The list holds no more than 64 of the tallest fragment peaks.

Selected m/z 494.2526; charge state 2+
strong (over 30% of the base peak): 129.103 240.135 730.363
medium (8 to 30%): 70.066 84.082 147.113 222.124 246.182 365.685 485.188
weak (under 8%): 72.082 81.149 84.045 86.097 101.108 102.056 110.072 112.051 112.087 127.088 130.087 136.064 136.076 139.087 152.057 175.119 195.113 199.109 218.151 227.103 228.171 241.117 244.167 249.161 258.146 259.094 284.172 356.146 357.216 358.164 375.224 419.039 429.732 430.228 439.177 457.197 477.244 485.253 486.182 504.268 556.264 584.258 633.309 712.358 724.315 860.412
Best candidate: EKPEEEVK (99%)
Chemical formula: C42H70N10O17
Monoisotopic mass: 986.4920 Da
Precursor error: -1.4 ppm
Explained intensity: 84%
Bond coverage: 7 of 7
Source protein: Spliceosome-associated protein CWC27 homolog (CWC27, Q6UX04)
Residues: 185-192
Stretches of unproven order: none
Fragment assignments: 70.066 [imm P], 72.082 [imm V], 84.045 [imm E-H2O], 84.082 [imm K-NH3], 101.108 [imm K], 102.056 [a1+], 129.103 [y1-H2O+], 130.087 [y1-NH3+], 147.113 [y1+], 199.109 [internal PE-CO], 227.103 [internal PE], 228.171 [y2-H2O+], 240.135 [b2-H2O+], 241.117 [b2-NH3+], 246.182 [y2+], 258.146 [b2+], 259.094 [internal EE], 356.146 [internal PEE], 357.216 [y3-H2O+], 358.164 [internal EEV], 365.685 [y6++], 375.224 [y3+], 429.732 [y7++], 485.188 [internal PEEE], 485.253 [precursor-H2O++], 504.268 [y4+], 584.258 [internal PEEEV], 633.309 [y5+], 712.358 [y6-H2O+], 724.315 [b6-H2O+], 730.363 [y6+]

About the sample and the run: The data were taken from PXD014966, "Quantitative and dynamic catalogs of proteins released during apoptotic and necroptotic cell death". The sample was sourced from Homo sapiens. Sample details: treatment: vehicle (DMSO); time: 7 h; method: label-free. The protein sample was treated with trypsin for digestion. Fragment ions were generated by HCD.